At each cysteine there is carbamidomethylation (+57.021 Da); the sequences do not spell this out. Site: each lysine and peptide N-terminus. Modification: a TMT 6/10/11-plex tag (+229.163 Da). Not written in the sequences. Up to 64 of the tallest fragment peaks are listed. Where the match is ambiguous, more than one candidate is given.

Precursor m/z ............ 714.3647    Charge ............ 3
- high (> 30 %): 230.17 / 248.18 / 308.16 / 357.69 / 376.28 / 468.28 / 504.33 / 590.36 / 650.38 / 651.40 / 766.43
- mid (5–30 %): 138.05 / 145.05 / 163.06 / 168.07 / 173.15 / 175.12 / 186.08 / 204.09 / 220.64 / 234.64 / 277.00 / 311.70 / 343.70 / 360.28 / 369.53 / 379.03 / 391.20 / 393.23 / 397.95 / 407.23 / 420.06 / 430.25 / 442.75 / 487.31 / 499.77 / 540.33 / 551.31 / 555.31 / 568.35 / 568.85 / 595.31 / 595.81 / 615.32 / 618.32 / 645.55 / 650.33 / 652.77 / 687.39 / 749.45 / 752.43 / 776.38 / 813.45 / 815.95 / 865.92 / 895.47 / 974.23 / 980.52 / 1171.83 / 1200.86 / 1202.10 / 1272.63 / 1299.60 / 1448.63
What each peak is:
376.28 y1+ +K
504.33 y2+ +Q
651.40 y3+ +F
766.43 y4+ +D
895.47 y5+ +E
468.28 b2+ +TH
234.64 b2++
615.32 b3+ +M[+15.9949]
308.16 b3++
357.69 b4++ +V
813.45 b5+ +V
407.23 b5++
442.75 b6++ +A
499.77 b7++ +N
487.31 y2-NH3+
551.31 b3-CH4SO+
650.38 b4-CH4SO+
749.45 b5-CH4SO+
980.52 b7-H2O+
230.17 intact tag
Putative peptide: THM[+15.9949]VVANTM[+15.9949]EDFQK
Confidence in the match: 99%
Close rivals: none close
Modifications: oxidation on M3 and oxidation on M9; Elemental formula: C86[13C]8H151N21[15N]2O29S2; Bond coverage: 11 of 13; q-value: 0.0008; Protein match: Bifunctional glutamate/proline--tRNA ligase (EPRS1, P07814); Protein's organism: Homo sapiens; Observed mass: 2140.072 Da

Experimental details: The sample comes from Homo sapiens. Conditions of this sample: material: lung tissue; clinical group: never-smoker lung adenocarcinoma without EGFR or ALK alteration; extract: tryptic peptides, high-pH reversed-phase fraction, global proteome; fraction: 7. Protease used: trypsin. Tandem mass spectra were obtained on Q Exactive by means of HCD fragmentation.